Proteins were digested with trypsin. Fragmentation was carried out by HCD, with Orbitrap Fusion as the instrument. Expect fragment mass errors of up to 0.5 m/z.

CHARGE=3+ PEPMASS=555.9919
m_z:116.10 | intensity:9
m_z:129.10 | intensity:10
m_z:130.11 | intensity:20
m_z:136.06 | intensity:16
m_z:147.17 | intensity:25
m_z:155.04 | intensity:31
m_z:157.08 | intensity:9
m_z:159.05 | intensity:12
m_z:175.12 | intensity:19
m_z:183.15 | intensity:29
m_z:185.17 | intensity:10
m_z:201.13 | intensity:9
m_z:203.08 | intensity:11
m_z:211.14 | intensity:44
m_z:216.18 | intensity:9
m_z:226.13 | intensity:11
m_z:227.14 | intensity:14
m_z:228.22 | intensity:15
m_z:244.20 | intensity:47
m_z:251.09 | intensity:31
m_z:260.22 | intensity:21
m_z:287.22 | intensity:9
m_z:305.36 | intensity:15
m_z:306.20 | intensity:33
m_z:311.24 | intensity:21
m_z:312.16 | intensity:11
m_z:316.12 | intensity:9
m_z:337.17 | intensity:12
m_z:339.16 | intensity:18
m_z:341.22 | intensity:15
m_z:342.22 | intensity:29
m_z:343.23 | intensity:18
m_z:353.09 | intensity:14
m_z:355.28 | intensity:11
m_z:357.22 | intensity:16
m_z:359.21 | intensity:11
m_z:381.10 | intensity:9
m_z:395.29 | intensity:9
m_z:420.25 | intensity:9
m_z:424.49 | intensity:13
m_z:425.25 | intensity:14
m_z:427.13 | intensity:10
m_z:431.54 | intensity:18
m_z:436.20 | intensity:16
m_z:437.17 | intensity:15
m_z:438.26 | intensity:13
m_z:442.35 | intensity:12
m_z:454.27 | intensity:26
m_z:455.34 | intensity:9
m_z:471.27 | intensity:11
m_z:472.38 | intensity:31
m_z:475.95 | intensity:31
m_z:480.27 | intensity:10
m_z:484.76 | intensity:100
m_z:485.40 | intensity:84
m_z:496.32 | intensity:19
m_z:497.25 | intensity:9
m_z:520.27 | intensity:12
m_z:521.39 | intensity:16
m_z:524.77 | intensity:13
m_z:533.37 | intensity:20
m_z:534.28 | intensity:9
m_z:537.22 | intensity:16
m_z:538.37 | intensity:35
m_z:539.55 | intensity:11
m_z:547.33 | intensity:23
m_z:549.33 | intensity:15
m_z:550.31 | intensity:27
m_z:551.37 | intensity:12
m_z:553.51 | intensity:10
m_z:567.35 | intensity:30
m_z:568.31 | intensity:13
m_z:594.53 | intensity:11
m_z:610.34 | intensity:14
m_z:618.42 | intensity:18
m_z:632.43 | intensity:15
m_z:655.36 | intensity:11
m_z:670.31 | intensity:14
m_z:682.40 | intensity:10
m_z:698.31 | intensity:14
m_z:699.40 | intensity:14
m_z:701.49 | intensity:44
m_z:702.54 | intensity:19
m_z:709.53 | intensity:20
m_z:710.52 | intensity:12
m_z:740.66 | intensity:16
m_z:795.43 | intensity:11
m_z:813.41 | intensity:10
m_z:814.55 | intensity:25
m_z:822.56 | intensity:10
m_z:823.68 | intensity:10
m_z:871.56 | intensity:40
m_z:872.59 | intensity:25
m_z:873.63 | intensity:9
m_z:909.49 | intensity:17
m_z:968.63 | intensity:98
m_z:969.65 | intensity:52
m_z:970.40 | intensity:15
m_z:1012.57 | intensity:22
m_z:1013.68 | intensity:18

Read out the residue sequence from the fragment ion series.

From precursor m/z 555.9919 and charge 3+, the neutral mass comes to 1664.954 Da.

y ions read from the C-terminal end; the starting point is water plus a proton (19.018):
y1 147.17: +128.15 = K/Q
y2 260.22: +113.05 = L/I
y3 359.21: +98.99 = V
y4 472.38: +113.17 = L/I
y6 701.49: +229.11 = a gap (could be D + N, or K/Q + T, in either order)
y7 814.55: +113.06 = L/I
y8 871.56: +57.01 = G
y9 968.63: +97.07 = P
Final y -> MH+: 697.33 = a gap (residues unknown)

b ions: N-terminus first, starting mass one proton (1.007):
b2 244.20: +243.19 = a gap (could be D + K/Q, or E + N, or G + W, or R + S, in either order)
b3 357.22: +113.02 = L/I
b4 454.27: +97.05 = P
b5 567.35: +113.08 = L/I
b6 698.31: +130.96 = M
b7 795.43: +97.12 = P

The steps fix (243.19 Da)LPLMPGL(229.11 Da)LVL(K/Q), where a mass stands for residues that they leave open. Leu and Ile weigh the same, so both are written L.

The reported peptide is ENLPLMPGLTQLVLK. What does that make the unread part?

- EN: calculated 243.086, observed 243.19
- TQ: calculated 229.106, observed 229.11
The peptide's calculated mass is 1664.954 Da.

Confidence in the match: 0.99
Peak assignments: 129.10 = y1-H2O; 130.11 = y1-NH3; 147.17 = y1; 226.13 = b2-H2O; 227.14 = b2-NH3; 244.20 = b2; 260.22 = y2; 339.16 = b3-H2O; 357.22 = b3; 359.21 = y3; 436.20 = b4-H2O or y8^2+; 454.27 = b4; 472.38 = y4; 484.76 = y9^2+; 549.33 = b5-H2O; 567.35 = b5; 568.31 = b5 isotope; 655.36 = y12^2+; 698.31 = b6; 701.49 = y6; 702.54 = y6 isotope; 795.43 = b7; 814.55 = y7; 871.56 = y8; 872.59 = y8 isotope; 968.63 = y9; 969.65 = y9 isotope